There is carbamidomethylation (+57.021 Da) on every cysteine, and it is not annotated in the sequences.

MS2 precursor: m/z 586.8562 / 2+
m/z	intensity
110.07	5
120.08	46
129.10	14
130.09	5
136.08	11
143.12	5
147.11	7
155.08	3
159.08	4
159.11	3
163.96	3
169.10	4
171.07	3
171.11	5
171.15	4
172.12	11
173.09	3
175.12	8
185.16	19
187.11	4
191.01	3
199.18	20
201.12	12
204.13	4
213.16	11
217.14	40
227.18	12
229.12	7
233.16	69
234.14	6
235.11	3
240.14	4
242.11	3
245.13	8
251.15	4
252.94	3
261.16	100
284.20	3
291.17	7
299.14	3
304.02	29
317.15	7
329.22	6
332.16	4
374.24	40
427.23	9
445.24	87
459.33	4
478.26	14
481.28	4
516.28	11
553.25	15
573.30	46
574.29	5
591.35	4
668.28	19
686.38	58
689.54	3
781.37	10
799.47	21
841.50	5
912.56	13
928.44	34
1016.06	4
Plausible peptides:
1. LFLIIGAPGSGK - 0.99
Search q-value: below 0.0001 | Species: Helicobacter cinaedi | Measured neutral mass: 1171.698 Da | Residues whose order the peaks leave open: L1-F2, P8-G9
Explained peaks: 147.11 y1, 204.13 y2, 291.17 y3, 445.24 y5, 516.28 y6, 573.30 y7, 686.38 y8, 799.47 y9, 261.16 b2, 374.24 b3, 129.10 y1-H2O, 130.09 y1-NH3, 187.11 y2-NH3, 427.23 y5-H2O, 233.16 a2, 143.12 int. IG-CO, 155.08 int. PG, 169.10 int. AP, 171.11 int. IG, 199.18 int. LI-CO, 227.18 int. LI, 242.11 int. PGS, 284.20 int. IIG, 299.14 int. PGSG, 120.08 imm(F)

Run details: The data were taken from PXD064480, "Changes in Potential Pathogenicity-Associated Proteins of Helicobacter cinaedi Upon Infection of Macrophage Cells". The analysed material came from Helicobacter cinaedi CCUG 18818 = ATCC BAA-847. Sample details: strain: ATCC BAA-847. The enzyme used for digestion was trypsin. Acquisition was done on Q Exactive HF.